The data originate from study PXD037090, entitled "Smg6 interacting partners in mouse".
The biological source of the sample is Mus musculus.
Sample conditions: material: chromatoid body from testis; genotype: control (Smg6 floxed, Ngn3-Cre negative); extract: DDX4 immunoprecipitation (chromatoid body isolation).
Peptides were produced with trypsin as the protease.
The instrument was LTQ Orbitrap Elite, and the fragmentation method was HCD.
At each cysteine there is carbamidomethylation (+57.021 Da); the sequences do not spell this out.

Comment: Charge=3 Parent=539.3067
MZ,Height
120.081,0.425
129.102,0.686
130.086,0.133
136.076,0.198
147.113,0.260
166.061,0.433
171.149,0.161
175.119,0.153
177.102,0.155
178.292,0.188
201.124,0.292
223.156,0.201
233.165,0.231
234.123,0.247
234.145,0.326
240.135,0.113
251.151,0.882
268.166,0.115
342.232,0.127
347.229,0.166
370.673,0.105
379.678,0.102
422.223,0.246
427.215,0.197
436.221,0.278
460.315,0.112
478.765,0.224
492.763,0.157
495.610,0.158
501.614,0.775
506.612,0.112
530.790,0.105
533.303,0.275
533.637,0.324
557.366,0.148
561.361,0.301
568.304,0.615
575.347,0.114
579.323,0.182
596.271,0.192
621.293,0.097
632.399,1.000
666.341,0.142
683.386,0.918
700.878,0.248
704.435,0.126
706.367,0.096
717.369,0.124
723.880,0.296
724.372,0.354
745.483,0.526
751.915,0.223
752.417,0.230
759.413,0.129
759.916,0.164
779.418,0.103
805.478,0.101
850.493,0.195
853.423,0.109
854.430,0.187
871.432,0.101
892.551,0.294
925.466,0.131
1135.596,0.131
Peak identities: 147.113 [y1]; 234.145 [y2]; 347.229 [y3]; 460.315 [y4]; 561.361 [y5]; 632.399 [y6]; 745.483 [y7]; 892.551 [y8]; 575.347 [y10^2]; 683.386 [y12^2]; 751.915 [y13^2]; 501.614 [y13^3]; 251.151 [b2]; 596.271 [b5]; 871.432 [b7]; 436.221 [b7^2]; 492.763 [b8^2]; 129.102 [y1-H2O]; 130.086 [y1-NH3]; 853.423 [b7-H2O]; 427.215 [b7-H2O^2]; 223.156 [a2]; 533.303 [prec-H2O^3]; 533.637 [prec-NH3^3]; 201.124 [LS internal]; 120.081 [imm(F)]; 752.417 [y13^2 13C]
Matches:
* IHSEEKFIATLLSK (confidence 0.99)
Theoretical neutral mass: 1614.8981 Da | Precursor error: +0.1 ppm | Matched intensity: 58% | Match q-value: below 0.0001 | Neutral mass: 1614.898 Da | Order not fixed by the main ion series: S3-E4